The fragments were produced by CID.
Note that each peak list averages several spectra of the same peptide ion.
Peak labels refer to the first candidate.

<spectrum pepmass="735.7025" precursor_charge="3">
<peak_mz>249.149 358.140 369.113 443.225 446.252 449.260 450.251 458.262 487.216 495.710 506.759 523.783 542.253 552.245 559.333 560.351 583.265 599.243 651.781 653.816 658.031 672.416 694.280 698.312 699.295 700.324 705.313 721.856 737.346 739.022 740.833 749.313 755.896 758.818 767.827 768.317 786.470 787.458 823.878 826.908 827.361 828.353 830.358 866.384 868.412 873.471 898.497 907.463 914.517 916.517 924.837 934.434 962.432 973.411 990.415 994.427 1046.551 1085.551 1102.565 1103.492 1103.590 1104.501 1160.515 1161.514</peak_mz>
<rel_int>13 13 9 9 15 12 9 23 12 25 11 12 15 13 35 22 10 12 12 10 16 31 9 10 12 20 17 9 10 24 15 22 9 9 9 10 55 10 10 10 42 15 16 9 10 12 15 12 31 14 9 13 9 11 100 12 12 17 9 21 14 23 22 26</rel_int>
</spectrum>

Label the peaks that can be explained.
- y4, 446.252
- y5 +I, 559.333
- y6 +L, 672.416
- y7 +N, 786.470
- y8 +Q, 914.517
- y10 +GM, 1102.565
- b6, 599.243
- b7 +V, 698.312
- b8 +E, 827.361
- b9 +Y, 990.415
- b10 +I, 1103.492
- b11 +G, 1160.515
- y8-NH3^2, 449.260
- y10-NH3, 1085.551
- internal PEM, 358.140
- internal PEMVEY, 749.313
- b8 13C, 828.353
- b10 13C, 1104.501
- b11 13C, 1161.514

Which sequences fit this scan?
GPSPEMVEYIGMQNLIN[Deamidated]AIK - 0.99

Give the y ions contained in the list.
y4, y5, y6, y7, y8 and y10.